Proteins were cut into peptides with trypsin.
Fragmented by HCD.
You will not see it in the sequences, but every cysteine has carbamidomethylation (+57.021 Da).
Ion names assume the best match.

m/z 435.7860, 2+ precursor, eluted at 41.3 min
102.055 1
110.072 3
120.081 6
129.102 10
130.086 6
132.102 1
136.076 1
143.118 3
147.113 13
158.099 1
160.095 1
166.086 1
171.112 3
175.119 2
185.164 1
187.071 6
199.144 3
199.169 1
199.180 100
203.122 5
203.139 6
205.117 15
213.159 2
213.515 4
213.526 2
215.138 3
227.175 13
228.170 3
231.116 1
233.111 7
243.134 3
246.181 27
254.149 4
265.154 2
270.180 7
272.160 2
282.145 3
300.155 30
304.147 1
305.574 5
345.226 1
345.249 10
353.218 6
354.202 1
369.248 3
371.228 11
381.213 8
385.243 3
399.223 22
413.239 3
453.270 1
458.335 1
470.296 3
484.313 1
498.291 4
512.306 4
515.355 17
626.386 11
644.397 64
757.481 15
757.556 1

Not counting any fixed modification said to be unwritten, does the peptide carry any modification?
No.

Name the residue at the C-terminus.
Lysine (K)

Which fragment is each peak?
147.113 y1, 246.181 y2, 345.249 y3, 458.335 y4, 515.355 y5, 644.397 y6, 757.481 y7, 227.175 b2, 413.239 b4, 129.102 y1-H2O, 130.086 y1-NH3, 228.170 y2-H2O, 626.386 y6-H2O, 199.180 a2, 385.243 a4, 143.118 internal GL-CO, 171.112 internal GL, 185.164 internal LV-CO, 187.071 internal EG, 199.144 internal VV, 213.159 internal LV, 215.138 internal IE-CO, 243.134 internal IE, 270.180 internal GLV, 282.145 internal IEG-H2O, 300.155 internal IEG, 369.248 internal GLVV, 399.223 internal EGLV, 102.055 imm. E

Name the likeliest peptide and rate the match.
LIEGLVVK (0.99)

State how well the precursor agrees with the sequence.
The theoretical value, m/z 435.7866, yields a relative error of -1.3 ppm.

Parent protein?
Titin (Ttn, A2ASS6), residues 19305 to 19312.

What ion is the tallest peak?
The identity of the m/z 199.180 peak is a2: the first 2 residues (LI), charge 1+, minus CO.

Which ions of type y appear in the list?
y1, y2, y3, y4, y5, y6 and y7.